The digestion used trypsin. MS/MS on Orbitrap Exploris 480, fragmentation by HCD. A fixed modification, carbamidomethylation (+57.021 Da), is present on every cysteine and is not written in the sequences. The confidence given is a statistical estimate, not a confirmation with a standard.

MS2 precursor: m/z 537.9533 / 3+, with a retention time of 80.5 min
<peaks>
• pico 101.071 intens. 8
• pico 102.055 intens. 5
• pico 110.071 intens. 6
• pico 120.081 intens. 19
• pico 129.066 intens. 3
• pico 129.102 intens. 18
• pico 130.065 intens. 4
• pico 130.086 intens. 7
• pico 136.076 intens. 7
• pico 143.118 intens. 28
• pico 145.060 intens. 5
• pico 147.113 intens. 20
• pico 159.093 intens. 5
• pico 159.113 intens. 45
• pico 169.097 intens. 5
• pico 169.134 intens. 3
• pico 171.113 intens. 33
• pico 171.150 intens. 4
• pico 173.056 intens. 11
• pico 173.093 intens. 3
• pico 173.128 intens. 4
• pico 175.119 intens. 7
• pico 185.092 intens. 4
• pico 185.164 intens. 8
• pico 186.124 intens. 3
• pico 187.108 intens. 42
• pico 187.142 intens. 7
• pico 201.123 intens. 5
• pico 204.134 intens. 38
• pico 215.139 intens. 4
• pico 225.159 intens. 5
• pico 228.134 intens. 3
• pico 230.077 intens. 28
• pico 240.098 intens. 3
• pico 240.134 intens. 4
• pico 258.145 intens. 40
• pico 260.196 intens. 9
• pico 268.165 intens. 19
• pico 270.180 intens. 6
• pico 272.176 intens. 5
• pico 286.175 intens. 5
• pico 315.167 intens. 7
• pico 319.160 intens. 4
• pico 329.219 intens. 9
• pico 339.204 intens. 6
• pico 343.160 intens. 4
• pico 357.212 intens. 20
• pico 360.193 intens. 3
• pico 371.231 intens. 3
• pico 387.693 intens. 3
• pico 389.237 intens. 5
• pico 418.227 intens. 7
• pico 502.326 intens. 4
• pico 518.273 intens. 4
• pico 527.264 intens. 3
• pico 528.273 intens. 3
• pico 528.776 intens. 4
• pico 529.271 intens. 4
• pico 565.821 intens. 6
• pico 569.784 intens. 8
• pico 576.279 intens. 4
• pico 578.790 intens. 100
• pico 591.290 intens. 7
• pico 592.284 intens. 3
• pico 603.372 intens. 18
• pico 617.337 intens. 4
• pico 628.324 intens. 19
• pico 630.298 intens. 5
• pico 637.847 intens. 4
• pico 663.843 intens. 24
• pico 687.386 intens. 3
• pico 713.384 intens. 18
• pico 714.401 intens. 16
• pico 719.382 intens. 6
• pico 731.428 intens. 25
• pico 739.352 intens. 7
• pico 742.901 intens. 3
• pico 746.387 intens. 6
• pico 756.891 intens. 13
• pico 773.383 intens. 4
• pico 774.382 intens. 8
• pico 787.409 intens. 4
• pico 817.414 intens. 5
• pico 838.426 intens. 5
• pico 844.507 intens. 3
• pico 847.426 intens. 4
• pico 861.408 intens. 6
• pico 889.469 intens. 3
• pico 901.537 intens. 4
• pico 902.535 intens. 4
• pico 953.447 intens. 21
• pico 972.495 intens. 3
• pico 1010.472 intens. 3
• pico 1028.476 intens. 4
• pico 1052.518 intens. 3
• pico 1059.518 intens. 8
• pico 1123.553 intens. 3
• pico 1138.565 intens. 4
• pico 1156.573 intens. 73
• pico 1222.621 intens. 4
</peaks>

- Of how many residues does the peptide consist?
  15 residues in total.

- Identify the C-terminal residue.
  It is lysine (K).

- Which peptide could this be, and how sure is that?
  VSVAVPSWRPDVDGK
Estimated probability: 99%

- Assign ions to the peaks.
  578.790 y10++, 1156.573 y10, 159.113 a2, 187.108 b2, 258.145 int(SVA), 204.134 y2, 171.113 int(VA), 143.118 int(VA-CO), 663.843 y12++, 147.113 y1, 357.212 b4, 268.165 b3-H2O, 628.324 y11++, 129.102 y1-H2O, 756.891 y14++, 173.056 int(DG), 329.219 a4, 569.784 y10-H2O++, 1059.518 y9, 418.227 y4, 739.352 int(PSWRPD), 130.086 y1-NH3, 339.204 b4-H2O, 270.180 int(VAV), 169.097 b2-H2O, 286.175 b3, 159.093 imm(W), 145.060 int(DG-CO), 1138.565 y10-H2O, 240.134 int(SVA-H2O), 319.160 y3, 185.092 int(PS), 186.124 y2-H2O, 972.495 y8

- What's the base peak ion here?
  m/z 578.790 is labelled y10++, which refers to the last 10 residues (PSWRPDVDGK), charge 2+.

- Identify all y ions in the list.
  y1, y2, y3, y4, y8, y9, y10, y11, y12 and y14.

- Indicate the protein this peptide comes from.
  Phenylalanine--tRNA ligase beta subunit (pheT, Q1MMP2, Rhizobium johnstonii), residues 443 to 457 (not unique: other genes encoding it, 1).